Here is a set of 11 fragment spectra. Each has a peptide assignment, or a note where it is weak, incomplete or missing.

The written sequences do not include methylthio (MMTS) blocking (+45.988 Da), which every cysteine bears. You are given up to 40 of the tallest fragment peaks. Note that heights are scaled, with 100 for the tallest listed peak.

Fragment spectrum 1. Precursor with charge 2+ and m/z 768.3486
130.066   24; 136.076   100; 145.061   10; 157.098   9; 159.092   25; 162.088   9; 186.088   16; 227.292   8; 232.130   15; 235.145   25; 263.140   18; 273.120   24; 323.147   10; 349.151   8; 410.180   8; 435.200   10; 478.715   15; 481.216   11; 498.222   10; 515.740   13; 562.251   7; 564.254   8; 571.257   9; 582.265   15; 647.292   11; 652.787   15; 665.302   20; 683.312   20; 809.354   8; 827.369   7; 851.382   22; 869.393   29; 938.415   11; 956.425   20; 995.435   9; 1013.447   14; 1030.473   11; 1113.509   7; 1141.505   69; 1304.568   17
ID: unidentified
Observed mass: 1534.683 Da

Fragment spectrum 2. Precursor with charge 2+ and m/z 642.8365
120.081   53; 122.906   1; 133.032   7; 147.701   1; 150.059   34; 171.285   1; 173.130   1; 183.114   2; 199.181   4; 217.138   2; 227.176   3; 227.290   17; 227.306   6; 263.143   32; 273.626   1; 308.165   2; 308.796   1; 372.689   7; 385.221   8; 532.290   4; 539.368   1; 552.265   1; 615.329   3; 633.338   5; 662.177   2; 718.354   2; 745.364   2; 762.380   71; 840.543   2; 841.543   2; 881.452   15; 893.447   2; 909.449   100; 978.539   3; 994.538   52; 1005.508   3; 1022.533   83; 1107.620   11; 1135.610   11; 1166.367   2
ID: unknown
Observed mass: 1283.658 Da

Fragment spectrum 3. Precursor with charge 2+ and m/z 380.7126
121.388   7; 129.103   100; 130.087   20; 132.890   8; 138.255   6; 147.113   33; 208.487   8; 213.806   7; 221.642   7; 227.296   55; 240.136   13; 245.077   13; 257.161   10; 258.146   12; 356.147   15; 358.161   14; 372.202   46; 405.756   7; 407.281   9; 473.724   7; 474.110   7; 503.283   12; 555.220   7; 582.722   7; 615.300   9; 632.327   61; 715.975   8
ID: KETSAPK
ID confidence: 0.65
Observed mass: 759.411 Da
Peaks accounted for:
  129.103 y1-H2O
  130.087 y1-NH3
  147.113 y1
  240.136 b2-H2O
  258.146 b2
  372.202 p-NH3^2+
  503.283 y5
  615.300 y6-NH3
  632.327 y6

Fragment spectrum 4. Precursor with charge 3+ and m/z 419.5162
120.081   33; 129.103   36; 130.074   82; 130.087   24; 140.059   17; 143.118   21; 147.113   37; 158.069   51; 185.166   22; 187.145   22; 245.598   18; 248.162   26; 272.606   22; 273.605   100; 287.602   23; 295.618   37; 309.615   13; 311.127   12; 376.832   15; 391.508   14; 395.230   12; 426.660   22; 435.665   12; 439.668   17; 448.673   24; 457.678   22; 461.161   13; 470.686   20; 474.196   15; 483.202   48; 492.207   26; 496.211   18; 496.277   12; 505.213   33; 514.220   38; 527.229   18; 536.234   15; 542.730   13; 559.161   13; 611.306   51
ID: no reliable match
Observed mass: 1255.527 Da

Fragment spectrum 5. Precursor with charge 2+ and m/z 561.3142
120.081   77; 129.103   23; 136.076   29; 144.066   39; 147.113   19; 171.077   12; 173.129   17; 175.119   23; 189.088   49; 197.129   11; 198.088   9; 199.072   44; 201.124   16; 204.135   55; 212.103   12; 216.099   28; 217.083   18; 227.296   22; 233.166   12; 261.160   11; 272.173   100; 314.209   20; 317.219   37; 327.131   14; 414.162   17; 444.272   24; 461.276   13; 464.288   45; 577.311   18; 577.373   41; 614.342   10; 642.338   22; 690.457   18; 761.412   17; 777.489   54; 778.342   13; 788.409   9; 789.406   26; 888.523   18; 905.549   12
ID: no peptide assigned
Observed mass: 1120.614 Da

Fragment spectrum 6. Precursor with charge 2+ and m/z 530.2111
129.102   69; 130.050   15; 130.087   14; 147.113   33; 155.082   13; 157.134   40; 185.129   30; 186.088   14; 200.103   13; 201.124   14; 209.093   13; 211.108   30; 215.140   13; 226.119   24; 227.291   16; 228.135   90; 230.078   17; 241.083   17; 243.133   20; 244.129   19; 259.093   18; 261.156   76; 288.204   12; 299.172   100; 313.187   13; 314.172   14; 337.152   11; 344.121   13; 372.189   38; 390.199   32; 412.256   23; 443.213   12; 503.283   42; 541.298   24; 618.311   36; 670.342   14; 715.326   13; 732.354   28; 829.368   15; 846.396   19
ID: no peptide assigned
Observed mass: 1058.408 Da

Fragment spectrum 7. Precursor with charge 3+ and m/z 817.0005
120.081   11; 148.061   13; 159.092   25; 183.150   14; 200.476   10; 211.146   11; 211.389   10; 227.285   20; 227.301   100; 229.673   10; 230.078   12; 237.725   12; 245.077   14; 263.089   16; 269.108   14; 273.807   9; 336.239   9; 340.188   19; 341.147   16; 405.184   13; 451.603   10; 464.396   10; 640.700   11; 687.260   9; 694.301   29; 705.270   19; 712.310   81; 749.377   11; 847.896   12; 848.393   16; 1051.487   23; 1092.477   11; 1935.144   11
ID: MHELSNPLEPDEFTDMWNDE
ID confidence: 0.90
Observed mass: 2447.980 Da
Peaks accounted for:
  120.081 immonium F
  148.061 y1
  159.092 immonium W
  245.077 y2-H2O
  263.089 y2
  269.108 b2
  340.188 internal-PLE
  405.184 b7^2+
  694.301 b6-H2O
  705.270 internal-PDEFTD
  712.310 b6
  1051.487 b9

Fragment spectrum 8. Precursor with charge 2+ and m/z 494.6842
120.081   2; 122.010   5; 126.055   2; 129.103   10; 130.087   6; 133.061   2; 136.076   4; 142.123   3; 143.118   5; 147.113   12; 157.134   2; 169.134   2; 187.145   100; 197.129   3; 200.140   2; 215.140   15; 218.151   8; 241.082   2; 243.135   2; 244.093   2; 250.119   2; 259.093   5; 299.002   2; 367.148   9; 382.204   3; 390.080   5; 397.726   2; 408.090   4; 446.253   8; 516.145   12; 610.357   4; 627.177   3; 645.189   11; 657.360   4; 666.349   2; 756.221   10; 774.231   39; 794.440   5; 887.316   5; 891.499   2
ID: no peptide assigned
Observed mass: 987.354 Da

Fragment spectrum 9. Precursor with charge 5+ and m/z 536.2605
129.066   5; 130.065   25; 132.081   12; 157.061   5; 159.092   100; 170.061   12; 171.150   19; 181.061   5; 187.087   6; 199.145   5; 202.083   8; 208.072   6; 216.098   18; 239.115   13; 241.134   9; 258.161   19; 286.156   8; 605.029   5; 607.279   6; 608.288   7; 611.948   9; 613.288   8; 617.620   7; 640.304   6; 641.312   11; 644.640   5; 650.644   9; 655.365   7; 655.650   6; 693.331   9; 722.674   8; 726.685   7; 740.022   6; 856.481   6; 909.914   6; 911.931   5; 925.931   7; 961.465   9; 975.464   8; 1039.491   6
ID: not identified
Observed mass: 2676.266 Da

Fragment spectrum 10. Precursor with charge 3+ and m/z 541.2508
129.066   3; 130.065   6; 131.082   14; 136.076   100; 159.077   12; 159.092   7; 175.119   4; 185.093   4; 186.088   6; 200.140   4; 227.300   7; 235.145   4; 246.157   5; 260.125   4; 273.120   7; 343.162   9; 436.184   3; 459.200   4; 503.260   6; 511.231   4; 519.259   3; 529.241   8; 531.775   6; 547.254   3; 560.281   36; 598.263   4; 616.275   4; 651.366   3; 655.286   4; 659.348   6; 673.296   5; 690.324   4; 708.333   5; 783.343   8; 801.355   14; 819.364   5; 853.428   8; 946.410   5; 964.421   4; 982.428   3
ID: none found
Observed mass: 1620.731 Da

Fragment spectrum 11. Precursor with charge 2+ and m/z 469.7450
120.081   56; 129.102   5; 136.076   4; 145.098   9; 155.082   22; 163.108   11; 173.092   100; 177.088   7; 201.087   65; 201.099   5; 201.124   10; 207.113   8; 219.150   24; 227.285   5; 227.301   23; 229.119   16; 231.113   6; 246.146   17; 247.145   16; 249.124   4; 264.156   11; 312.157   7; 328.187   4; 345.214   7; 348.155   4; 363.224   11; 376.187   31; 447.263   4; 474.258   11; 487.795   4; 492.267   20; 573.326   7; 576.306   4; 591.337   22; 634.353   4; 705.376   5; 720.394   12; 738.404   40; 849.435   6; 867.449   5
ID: AESVYIEK
ID confidence: 0.30
Observed mass: 937.475 Da
Peaks accounted for:
  129.102 y1-H2O
  136.076 immonium Y
  173.092 a2
  201.087 b2
  634.353 y5-NH3
  720.394 y6-H2O
  738.404 y6
  849.435 y7-H2O
  867.449 y7

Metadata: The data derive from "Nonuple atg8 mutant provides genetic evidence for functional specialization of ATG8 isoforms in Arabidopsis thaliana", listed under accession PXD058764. Origin (species): Arabidopsis thaliana. Sample conditions: strain: Col-0; material: seedlings, 7-day-old; extract: streptavidin pull-down of biotinylated proteins, on-bead trypsin digest. The enzyme used for digestion was trypsin. The measurements used Orbitrap Exploris 480 as the mass spectrometer and HCD for fragmentation.